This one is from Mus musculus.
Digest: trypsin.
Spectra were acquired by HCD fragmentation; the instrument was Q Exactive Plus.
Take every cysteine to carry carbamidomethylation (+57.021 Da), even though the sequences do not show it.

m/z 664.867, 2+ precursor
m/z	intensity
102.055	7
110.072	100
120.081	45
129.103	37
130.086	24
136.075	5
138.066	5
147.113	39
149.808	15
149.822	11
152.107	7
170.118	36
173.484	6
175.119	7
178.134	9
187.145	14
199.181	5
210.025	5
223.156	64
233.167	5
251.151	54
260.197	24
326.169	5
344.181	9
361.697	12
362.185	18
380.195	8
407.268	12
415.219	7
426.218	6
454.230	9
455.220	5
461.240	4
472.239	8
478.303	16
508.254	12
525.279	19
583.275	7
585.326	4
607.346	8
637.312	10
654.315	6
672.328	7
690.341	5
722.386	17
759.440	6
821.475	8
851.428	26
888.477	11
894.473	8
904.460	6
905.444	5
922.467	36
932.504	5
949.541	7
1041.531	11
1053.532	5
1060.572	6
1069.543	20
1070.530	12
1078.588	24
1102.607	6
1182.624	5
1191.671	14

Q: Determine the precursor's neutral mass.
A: Result 1327.719 Da; calc: (m/z − 1.00728) × 2.

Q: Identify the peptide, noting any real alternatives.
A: HLEQK(+86.04)EAFLK
Confidence in the match: 0.90

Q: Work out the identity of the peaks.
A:
mz,ion
147.113,y1
260.197,y2
407.268,y3
478.303,y4
607.346,y5
821.475,y6
949.541,y7
1078.588,y8
1191.671,y9
251.151,b2
380.195,b3
508.254,b4
722.386,b5
361.697,b5 2+
851.428,b6
426.218,b6 2+
922.467,b7
1069.543,b8
1182.624,b9
129.103,y1-H2O
130.086,y1-NH3
932.504,y7-NH3
1060.572,y8-H2O
362.185,b3-H2O
904.460,b7-H2O
905.444,b7-NH3
223.156,a2
894.473,a7
344.181,int. K(+86.04)E
415.219,int. K(+86.04)EA
454.230,int. EQK(+86.04)-H2O
461.240,int. EAFL
472.239,int. EQK(+86.04)
585.326,int. LEQK(+86.04)
102.055,E immonium
110.072,H immonium
120.081,F immonium